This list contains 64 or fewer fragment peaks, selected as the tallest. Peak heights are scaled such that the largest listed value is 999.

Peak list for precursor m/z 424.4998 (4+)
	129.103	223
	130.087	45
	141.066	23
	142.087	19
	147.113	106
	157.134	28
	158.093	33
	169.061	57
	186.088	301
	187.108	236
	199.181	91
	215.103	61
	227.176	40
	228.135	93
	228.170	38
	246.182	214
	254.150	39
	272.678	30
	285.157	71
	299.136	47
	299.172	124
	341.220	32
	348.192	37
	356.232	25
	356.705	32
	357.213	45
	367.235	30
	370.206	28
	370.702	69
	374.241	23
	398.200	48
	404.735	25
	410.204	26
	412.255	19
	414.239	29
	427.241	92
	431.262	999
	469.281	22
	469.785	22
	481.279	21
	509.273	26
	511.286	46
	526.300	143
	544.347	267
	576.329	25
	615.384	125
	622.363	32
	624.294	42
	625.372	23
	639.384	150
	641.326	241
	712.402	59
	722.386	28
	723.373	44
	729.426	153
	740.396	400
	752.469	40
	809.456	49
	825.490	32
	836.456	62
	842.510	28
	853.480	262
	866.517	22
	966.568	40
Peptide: DVKPSNVLINALGQVK - very high, 99%
Monoisotopic mass: 1693.9727 Da; Intensity explained: 85%; Bond coverage: 11 of 15; Organism: Homo sapiens; Neutral mass: 1693.970 Da; Residues whose order the peaks leave open: D1-V2, K3-N6
Fragment matches:
	129.103	223 = y1-H2O
	130.087	45 = y1-NH3
	141.066	23 = unknown
	142.087	19 = unknown
	147.113	106 = y1
	157.134	28 = unknown
	158.093	33 = int(NA-CO)
	169.061	57 = unknown
	186.088	301 = int(NA)
	187.108	236 = a2
	199.181	91 = int(LI-CO)
	215.103	61 = b2
	227.176	40 = int(LI)
	228.135	93 = int(IN)
	228.170	38 = y2-H2O
	246.182	214 = y2
	254.150	39 = unknown
	272.678	30 = y5++
	285.157	71 = int(GQV)
	299.136	47 = int(PSN)
	299.172	124 = int(INA)
	341.220	32 = int(LIN)
	348.192	37 = unknown
	356.232	25 = y3-H2O
	356.705	32 = y7-NH3++
	357.213	45 = y3-NH3
	367.235	30 = unknown
	370.206	28 = unknown
	370.702	69 = b7++
	374.241	23 = y3
	398.200	48 = unknown
	404.735	25 = unknown
	410.204	26 = unknown
	412.255	19 = int(VKPS)
	414.239	29 = y4-NH3
	427.241	92 = b8++
	431.262	999 = y4
	469.281	22 = unknown
	469.785	22 = y9-NH3++
	481.279	21 = unknown
	509.273	26 = b5-H2O
	511.286	46 = int(PSNVL)
	526.300	143 = unknown
	544.347	267 = y5
	576.329	25 = b11++
	615.384	125 = y6
	622.363	32 = unknown
	624.294	42 = unknown
	625.372	23 = unknown
	639.384	150 = unknown
	641.326	241 = b6
	712.402	59 = y7-NH3
	722.386	28 = b7-H2O
	723.373	44 = b7-NH3
	729.426	153 = y7
	740.396	400 = b7
	752.469	40 = unknown
	809.456	49 = unknown
	825.490	32 = y8-NH3
	836.456	62 = b8-NH3
	842.510	28 = y8
	853.480	262 = b8
	866.517	22 = unknown
	966.568	40 = b9

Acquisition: Material from Homo sapiens was analysed. Proteins were cut into peptides with trypsin. Fragmentation technique: HCD.